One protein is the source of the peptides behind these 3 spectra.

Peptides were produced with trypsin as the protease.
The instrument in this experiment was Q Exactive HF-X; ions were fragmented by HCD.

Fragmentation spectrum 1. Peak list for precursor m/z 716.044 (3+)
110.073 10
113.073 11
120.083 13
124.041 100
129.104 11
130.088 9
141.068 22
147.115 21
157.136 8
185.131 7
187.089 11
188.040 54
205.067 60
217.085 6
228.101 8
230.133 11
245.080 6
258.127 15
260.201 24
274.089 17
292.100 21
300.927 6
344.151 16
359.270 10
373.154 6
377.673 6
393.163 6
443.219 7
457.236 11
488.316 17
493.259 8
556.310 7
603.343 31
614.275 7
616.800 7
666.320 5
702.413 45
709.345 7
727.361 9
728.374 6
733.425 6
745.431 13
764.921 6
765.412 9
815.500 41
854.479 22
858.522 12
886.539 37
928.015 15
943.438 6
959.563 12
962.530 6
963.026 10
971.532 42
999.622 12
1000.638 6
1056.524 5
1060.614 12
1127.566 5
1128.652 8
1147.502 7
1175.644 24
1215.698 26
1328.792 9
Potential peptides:
#1 GM[Oxidation]SFGANHLSELALVDEVIK [0.99]
Peaks accounted for:
147.115  y1
260.201  y2
359.270  y3
488.316  y4
603.343  y5
702.413  y6
815.500  y7
886.539  y8
999.622  y9
1215.698  y11
1328.792  y12
733.425  y13++
854.479  y16++
928.015  y17++
971.532  y18++
205.067  b2
292.100  b3
1147.502  b11
666.320  b13++
129.104  y1-H2O
130.088  y1-NH3
962.530  y18-H2O++
963.026  y18-NH3++
141.068  b2-CH4SO
228.101  b3-CH4SO
274.089  b3-H2O
157.136  int. LA-CO
185.131  int. LA
217.085  int. SE
245.080  int. DE
344.151  int. VDE
443.219  int. VDEV
457.236  int. LVDE
110.073  imm H
120.083  imm F

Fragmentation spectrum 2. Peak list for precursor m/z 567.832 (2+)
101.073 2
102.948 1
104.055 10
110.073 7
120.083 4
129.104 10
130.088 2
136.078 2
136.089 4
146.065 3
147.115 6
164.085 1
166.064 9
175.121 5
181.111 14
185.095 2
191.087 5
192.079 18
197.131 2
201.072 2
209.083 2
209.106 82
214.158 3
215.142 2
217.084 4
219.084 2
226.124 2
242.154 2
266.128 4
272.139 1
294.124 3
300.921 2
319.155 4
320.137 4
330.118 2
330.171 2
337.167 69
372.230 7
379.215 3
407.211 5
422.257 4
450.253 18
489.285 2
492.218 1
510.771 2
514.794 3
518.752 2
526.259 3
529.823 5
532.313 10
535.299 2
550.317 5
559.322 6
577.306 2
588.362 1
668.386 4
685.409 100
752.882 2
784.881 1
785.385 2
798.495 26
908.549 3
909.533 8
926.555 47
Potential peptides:
#1 AHQIPVTVNR [0.99]
Peaks accounted for:
175.121  y1
489.285  y4
685.409  y6
798.495  y7
926.555  y8
532.313  y9++
209.106  b2
337.167  b3
450.253  b4
272.139  y2-NH3
668.386  y6-NH3
908.549  y8-H2O
909.533  y8-NH3
319.155  b3-H2O
320.137  b3-NH3
181.111  a2
422.257  a4
559.322  precursor-NH3++
197.131  int. PV
214.158  int. QI-CO
242.154  int. QI
266.128  int. HQ
379.215  int. HQI
101.073  imm Q
110.073  imm H

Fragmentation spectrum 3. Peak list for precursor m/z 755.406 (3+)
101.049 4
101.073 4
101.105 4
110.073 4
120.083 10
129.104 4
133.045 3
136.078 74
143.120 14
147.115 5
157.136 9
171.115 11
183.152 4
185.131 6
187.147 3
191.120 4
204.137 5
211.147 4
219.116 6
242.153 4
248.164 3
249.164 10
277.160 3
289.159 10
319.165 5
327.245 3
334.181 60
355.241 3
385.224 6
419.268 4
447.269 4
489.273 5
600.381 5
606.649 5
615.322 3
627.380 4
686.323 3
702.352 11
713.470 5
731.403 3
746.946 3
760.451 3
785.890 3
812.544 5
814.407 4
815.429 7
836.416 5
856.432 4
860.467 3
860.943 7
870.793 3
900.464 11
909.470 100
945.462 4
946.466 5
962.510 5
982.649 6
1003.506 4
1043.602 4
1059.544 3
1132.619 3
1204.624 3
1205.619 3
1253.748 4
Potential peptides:
#1 GIYLPPSQFEGLFISTEHTK [0.99]
Peaks accounted for:
147.115  y1
248.164  y2
385.224  y3
615.322  y5
702.352  y6
815.429  y7
962.510  y8
1132.619  y10
860.943  y15++
909.470  y16++
171.115  b2
334.181  b3
447.269  b4
1059.544  b19++
129.104  y1-H2O
900.464  y16-H2O++
143.120  a2
419.268  a4
183.152  int. LP-CO
211.147  int. LP
249.164  int. IY-CO
277.160  int. IY
686.323  int. PPSQFE
101.073  imm Q
110.073  imm H
120.083  imm F
136.078  imm Y

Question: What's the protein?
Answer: Glutamate-1-semialdehyde 2,1-aminomutase (hemL, A0A1D2KDS5, Brochothrix thermosphacta).

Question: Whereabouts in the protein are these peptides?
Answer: GMSFGANHLSELALVDEVIK (87-106), AHQIPVTVNR (345-354), GIYLPPSQFEGLFISTEHTK (393-412).

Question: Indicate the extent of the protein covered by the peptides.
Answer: 50 of 437 amino acid residues (11%).